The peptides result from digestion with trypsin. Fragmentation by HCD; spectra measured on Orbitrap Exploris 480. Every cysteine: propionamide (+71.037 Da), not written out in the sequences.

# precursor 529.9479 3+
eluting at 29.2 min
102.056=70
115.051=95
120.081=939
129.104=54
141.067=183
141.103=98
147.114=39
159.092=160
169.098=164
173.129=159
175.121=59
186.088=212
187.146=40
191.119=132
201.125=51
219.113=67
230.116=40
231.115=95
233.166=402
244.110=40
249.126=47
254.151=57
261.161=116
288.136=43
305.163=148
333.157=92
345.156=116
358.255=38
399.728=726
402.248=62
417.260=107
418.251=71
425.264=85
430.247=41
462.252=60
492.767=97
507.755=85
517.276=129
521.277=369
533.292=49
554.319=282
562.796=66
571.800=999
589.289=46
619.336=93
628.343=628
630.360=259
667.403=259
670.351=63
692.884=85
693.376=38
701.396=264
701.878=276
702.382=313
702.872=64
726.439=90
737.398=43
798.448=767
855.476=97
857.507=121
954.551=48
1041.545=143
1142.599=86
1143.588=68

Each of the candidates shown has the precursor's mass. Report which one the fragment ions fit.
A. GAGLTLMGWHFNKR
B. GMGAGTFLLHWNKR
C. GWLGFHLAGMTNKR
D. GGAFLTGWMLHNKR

The answer is D. Totals of matched b and y ions: 5 for A, 2 for B, 3 for C and 17 for D.

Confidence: 0.99
Interpreted peaks:
| m/z | ion |
|---|---|
| 175.121 | y1+ |
| 417.260 | y3+ |
| 554.319 | y4+ |
| 667.403 | y5+ |
| 798.448 | y6+ |
| 399.728 | y6++ |
| 492.767 | y7++ |
| 1041.545 | y8+ |
| 521.277 | y8++ |
| 1142.599 | y9+ |
| 571.800 | y9++ |
| 628.343 | y10++ |
| 701.878 | y11++ |
| 737.398 | y12++ |
| 115.051 | b2+ |
| 186.088 | b3+ |
| 333.157 | b4+ |
| 562.796 | y9-H2O++ |
| 619.336 | y10-H2O++ |
| 305.163 | a4+ |
| 191.119 | AF-CO internal |
| 219.113 | AF internal |
| 233.166 | FL-CO internal |
| 244.110 | GW internal |
| 261.161 | FL internal |
| 345.156 | TGW internal |
| 120.081 | F immonium |
| 159.092 | W immonium |
| 702.382 | y11++ isotope |